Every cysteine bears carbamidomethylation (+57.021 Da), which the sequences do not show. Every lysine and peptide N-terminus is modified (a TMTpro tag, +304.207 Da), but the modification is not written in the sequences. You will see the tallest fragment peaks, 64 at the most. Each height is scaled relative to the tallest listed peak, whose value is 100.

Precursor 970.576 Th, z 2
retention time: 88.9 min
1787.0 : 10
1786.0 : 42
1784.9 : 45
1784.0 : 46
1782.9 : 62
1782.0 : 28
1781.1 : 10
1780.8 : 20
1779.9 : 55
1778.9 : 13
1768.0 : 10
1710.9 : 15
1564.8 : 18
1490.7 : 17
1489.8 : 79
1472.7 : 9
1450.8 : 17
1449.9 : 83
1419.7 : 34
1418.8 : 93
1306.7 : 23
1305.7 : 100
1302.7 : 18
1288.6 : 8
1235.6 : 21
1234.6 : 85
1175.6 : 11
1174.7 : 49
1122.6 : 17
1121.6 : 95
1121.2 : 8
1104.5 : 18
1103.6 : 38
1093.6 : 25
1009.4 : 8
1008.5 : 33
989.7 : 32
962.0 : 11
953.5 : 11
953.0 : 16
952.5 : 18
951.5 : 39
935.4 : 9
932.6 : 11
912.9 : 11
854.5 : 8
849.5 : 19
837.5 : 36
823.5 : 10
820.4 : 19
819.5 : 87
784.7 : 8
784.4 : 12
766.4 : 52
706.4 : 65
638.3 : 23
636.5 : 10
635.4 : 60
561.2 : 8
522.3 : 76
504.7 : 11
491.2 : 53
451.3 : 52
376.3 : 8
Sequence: ADFQANGILALAK
Probability: 99%
Theoretical neutral mass: 1939.1388 Da; Explained intensity: 74%; Source protein: Arginine--tRNA ligase (argS, A0ABY3WGN2); Protein positions: 39-51; Taxon: Streptomyces formicae; Precursor neutral mass: 1939.137 Da
Peak labels:
376.3	b1
451.3	y1
491.2	b2
522.3	y2
561.2	b8 2+
635.4	y3
636.5	y3 M+1
638.3	b3
706.4	y4
766.4	b4
819.5	y5
837.5	b5
932.6	y6
951.5	b6
952.5	b6 M+1
989.7	y7
1008.5	b7
1009.4	b7 M+1
1093.6	a8
1103.6	y8
1121.6	b8
1122.6	b8 M+1
1174.7	y9
1175.6	y9 M+1
1234.6	b9
1235.6	b9 M+1
1288.6	b10-NH3
1302.7	y10
1305.7	b10
1306.7	b10 M+1
1418.8	b11
1419.7	b11 M+1
1449.9	y11
1450.8	y11 M+1
1472.7	b12-NH3
1489.8	b12
1490.7	b12 M+1
1564.8	y12

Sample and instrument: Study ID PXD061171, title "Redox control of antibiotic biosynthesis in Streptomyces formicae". Species of origin: Streptomyces formicae. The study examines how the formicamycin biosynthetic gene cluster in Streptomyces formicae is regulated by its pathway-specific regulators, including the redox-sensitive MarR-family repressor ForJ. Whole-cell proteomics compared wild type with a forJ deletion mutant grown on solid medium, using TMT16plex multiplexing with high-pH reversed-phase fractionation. The sample: material: whole-cell biomass; medium: SFM agar; time: 5 days growth. Protease: trypsin. The measurements used Orbitrap Eclipse as the mass spectrometer and CID for fragmentation. Fragment tolerance: 0.5 m/z.